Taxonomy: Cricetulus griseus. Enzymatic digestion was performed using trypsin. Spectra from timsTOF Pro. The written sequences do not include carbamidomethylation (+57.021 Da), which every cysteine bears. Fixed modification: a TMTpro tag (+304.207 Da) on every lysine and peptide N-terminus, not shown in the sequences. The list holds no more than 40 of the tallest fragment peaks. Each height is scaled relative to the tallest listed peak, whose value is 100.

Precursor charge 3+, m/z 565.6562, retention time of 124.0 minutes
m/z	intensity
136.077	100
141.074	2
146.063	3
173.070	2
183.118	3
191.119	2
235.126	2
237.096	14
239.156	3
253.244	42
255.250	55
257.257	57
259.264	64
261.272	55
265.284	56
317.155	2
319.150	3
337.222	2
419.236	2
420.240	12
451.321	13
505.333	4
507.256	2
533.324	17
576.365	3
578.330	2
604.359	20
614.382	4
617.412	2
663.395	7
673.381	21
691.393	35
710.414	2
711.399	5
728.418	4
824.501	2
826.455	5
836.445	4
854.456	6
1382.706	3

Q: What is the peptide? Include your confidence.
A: DLASYLNYK (very strong, 99%)

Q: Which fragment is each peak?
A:
m/z 136.077: imm(Y)
m/z 420.240: b1+
m/z 451.321: y1+
m/z 505.333: a2+
m/z 533.324: b2+
m/z 576.365: a3+
m/z 604.359: b3+
m/z 614.382: y2+
m/z 663.395: a4+
m/z 673.381: b4-H2O+
m/z 691.393: b4+
m/z 710.414: y3-H2O+
m/z 711.399: y3-NH3+
m/z 728.418: y3+
m/z 826.455: a5+
m/z 836.445: b5-H2O+
m/z 854.456: b5+

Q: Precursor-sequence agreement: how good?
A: By calculation the m/z is 565.6585, which means an error of -4.0 ppm.

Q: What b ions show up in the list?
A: b1, b2, b3, b4 and b5.

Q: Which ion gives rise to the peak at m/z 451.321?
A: The ion at m/z 451.321 is y1+, corresponding to the last residue (K), charge 1+.

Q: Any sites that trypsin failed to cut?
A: The peptide contains none.